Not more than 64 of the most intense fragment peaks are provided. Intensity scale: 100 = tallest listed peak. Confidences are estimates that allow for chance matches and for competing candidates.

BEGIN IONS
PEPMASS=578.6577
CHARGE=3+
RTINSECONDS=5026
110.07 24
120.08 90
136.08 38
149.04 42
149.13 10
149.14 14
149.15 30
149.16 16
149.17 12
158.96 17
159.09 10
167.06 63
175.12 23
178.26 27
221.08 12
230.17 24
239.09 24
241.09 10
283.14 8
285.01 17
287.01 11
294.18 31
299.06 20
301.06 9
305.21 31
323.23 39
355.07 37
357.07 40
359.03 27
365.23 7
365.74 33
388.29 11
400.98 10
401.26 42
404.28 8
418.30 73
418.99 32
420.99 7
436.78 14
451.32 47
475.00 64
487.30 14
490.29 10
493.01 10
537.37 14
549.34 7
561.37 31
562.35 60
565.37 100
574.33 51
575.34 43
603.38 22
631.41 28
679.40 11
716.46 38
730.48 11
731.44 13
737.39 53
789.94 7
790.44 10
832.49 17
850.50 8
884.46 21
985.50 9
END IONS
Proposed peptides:
  (+304.21)-LFPSTFYSAQLR: 0.99
PTMs: a TMTpro tag on the N-terminus; Chemical formula: C76[13C]7H125N17[15N]2O21; Precursor mass error: +2.3 ppm; Matched intensity: 33%; Backbone bonds with an ion: 8 of 11; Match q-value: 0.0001; Residues whose order the peaks leave open: P3-S4, A9-L11
Peaks accounted for:
- 120.08: imm. F
- 136.08: imm. Y
- 175.12: y1
- 305.21: intact tag
- 418.30: b1
- 487.30: y4
- 537.37: a2
- 565.37: b2
- 574.33: y5
- 731.44: b4-H2O
- 737.39: y6
- 832.49: b5-H2O
- 850.50: b5
- 884.46: y7
- 985.50: y8

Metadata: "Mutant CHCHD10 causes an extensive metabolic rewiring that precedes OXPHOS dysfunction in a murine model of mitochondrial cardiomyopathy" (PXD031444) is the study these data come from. Species: Mus musculus. The sample: material: heart. The sample was digested using trypsin. MS instrument: Orbitrap Fusion Lumos | fragmentation: HCD.